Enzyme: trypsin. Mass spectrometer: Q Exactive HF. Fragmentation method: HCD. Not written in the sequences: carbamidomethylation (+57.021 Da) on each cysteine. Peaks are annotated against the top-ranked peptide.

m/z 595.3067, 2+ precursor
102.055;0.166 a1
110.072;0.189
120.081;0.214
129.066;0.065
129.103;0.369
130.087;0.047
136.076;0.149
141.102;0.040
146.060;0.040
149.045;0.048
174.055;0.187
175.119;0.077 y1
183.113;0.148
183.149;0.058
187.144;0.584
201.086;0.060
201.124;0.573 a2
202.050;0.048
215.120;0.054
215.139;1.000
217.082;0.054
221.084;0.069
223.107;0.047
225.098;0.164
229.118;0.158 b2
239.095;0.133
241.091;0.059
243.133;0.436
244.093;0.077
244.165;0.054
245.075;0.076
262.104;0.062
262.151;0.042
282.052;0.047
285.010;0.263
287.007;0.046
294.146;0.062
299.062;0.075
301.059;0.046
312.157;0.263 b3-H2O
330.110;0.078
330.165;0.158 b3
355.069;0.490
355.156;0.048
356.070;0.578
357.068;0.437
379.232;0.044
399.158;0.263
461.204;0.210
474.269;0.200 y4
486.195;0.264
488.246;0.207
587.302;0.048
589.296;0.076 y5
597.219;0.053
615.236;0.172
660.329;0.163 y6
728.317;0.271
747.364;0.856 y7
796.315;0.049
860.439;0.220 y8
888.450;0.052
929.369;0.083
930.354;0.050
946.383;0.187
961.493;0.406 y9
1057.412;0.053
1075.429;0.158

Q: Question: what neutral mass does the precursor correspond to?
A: 1188.599 Da, found by subtracting 1.00728 from the m/z and multiplying the difference by 2.

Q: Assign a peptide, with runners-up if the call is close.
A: EVTLSADEGIR 0.99